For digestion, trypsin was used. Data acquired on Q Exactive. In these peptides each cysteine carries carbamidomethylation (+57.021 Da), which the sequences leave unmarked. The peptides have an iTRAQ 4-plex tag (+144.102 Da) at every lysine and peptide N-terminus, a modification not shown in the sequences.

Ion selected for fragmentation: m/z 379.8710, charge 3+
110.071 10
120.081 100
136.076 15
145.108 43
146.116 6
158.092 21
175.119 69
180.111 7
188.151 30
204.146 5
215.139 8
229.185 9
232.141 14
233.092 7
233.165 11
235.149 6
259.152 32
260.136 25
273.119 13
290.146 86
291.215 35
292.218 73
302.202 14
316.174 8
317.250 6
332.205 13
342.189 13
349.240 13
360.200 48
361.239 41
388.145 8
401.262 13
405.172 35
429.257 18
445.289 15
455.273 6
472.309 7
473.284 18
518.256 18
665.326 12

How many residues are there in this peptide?
Length: 8 residues.

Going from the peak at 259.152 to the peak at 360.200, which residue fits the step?
Taking the difference yields 101.048, in agreement with threonine (T), residue mass 101.048.

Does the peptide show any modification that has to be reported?
No, none.

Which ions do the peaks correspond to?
{"175.119": "y1 +R", "290.146": "y2 +D", "405.172": "y3 +D", "518.256": "y4 +I", "665.326": "y5 +F", "259.152": "b1 +N", "360.200": "b2 +T", "473.284": "b3 +L", "158.092": "y1-NH3", "273.119": "y2-NH3", "388.145": "y3-NH3", "342.189": "b2-H2O", "455.273": "b3-H2O", "332.205": "a2", "445.289": "a3", "215.139": "internal TL", "120.081": "immonium F", "145.108": "cleaved tag"}

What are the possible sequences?
NTLFIDDR
Reliability: secure
Could also be: none

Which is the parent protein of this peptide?
Acid ceramidase (Asah1, Q9WV54), residues 325 to 332.